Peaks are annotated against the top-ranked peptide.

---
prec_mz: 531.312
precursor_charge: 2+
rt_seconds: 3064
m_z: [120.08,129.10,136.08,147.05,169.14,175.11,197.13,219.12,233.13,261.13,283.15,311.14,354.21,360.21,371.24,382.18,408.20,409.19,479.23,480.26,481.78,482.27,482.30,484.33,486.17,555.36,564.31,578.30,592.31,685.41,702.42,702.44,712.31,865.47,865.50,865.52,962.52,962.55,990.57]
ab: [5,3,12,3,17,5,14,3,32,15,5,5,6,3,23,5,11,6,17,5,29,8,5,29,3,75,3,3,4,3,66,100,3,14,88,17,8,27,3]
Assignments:
| m/z | ion |
|---|---|
| 702.44 | y(6) |
| 865.50 | y(7) |
| 555.36 | y(5) |
| 481.78 | y(8)++ |
| 484.33 | y(4) |
| 962.55 | y(8) |
| 371.24 | y(3) |
| 169.14 | a(2) |
| 479.23 | int(PYFA) |
| 197.13 | b(2) |
| 136.08 | Y immonium |
| 354.21 | y(3)-NH3 |
| 120.08 | F immonium |
| 311.14 | int(YF) |
| 382.18 | int(YFA) |
| 578.30 | b(5) |
| 685.41 | y(6)-NH3 |
Candidate sequences:
1. VPYFALPVR (prob. 0.99)
Calculated mass: 1060.6070 Da | Explained intensity: 67% | Cleavages seen: 6 of 8 | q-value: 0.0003 | From protein: Ciliary microtubule inner protein 2C (C2AH2orf70, A0A2I3TEZ2) | Position in protein: 135-143 | Precursor neutral mass: 1060.609 Da

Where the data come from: Species in the dataset: Pan troglodytes and Pongo pygmaeus. The sample: material: sperm cells. The proteins were cleaved with trypsin. Acquisition was done on Orbitrap Fusion.